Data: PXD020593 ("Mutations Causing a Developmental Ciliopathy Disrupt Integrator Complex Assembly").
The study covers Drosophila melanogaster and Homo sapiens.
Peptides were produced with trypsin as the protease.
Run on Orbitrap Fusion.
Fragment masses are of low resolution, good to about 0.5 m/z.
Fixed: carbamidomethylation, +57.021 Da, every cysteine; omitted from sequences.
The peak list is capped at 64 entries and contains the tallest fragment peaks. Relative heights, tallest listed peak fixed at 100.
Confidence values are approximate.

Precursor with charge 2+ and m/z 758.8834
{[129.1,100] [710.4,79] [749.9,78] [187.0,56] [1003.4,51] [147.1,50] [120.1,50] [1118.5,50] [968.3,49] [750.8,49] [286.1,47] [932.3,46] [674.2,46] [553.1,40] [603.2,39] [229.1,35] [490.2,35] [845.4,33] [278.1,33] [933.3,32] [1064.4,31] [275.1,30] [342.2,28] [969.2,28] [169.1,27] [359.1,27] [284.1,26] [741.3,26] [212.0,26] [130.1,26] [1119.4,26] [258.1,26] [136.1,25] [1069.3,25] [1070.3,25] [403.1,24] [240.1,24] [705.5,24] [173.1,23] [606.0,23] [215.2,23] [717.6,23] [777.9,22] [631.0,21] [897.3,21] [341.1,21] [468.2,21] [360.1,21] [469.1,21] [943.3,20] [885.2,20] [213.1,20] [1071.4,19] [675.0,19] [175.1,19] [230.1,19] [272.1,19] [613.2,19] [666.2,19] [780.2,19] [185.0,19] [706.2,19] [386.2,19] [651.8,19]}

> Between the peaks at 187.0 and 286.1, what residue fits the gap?
Peak-to-peak difference 99.1; matches valine (V), residue mass 99.1.

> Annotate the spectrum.
147.1 (y1); 169.1 (b2-H2O); 187.0 (b2); 258.1 (a3 or y2-NH3); 275.1 (y2); 286.1 (b3); 403.1 (y3); 490.2 (y4); 603.2 (y5); 674.2 (y6); 749.9 (precursor-H2O^2); 845.4 (y8); 897.3 (b10-NH3); 932.3 (y9); 933.3 (y9 13C); 1003.4 (y10); 1118.5 (y11); 1119.4 (y11 13C)

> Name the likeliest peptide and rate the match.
{"EGVLDASGNALSQQK": "99%"}

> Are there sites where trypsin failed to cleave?
The peptide contains none.